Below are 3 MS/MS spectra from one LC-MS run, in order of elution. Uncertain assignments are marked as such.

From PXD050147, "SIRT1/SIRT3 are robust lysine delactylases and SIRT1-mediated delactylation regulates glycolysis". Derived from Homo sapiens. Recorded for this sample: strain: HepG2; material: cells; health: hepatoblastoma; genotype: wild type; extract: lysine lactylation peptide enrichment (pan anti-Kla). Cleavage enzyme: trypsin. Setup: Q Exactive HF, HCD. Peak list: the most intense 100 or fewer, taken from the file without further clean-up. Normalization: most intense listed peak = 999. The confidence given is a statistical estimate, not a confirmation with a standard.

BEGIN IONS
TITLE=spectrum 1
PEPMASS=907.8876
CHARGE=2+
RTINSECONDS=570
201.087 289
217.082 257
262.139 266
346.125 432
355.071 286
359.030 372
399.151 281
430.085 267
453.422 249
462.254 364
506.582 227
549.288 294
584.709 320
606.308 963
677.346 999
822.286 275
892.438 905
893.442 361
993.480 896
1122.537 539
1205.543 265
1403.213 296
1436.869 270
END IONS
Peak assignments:
262.139: y2
462.254: y3
549.288: y4
606.308: y5
677.346: y6
892.438: y8
993.480: y9
1122.537: y10
201.087: b2
822.286: b7
399.151: b4-H2O
217.082: int ES
346.125: int ESE
893.442: y8 iso1
Candidates, best first:
  AESEEM[Oxidation]ETSQAGSK[Lactyl]DK, 90%
Modifications: oxidation on M6 and lactylation on K14 | Molecular formula: C70H115N19O35S | Share of listed intensity explained: 74% | Bond coverage: 9 of 15

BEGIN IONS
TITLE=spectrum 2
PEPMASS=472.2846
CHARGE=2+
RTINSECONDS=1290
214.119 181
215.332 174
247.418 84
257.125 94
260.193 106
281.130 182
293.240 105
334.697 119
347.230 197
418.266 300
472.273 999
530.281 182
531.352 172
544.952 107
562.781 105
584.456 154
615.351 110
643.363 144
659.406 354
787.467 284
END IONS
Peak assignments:
347.230: y2
418.266: y3
531.352: y4
659.406: y6
787.467: y8
214.119: b3
257.125: int GAGA
Candidates, best first:
  GVGAGAIAK[Lactyl]K, 85%
  GVGAGAIAKK[Lactyl], 5%
Positional isomers that this scan does not fully resolve.
Modifications: lactylation on K9 | Molecular formula: C41H74N12O13 | Share of listed intensity explained: 38% | Bond coverage: 6 of 9

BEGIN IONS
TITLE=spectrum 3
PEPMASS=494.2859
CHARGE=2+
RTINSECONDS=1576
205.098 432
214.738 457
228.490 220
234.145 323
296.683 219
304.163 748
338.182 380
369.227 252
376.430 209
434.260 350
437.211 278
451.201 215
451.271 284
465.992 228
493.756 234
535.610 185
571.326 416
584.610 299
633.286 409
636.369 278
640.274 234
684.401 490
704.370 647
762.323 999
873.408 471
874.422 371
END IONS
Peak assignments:
234.145: y2
434.260: y3
571.326: y4
684.401: y5
205.098: b2
304.163: b3
Candidates, best first:
  GFVLHK[Lactyl]SK, 75%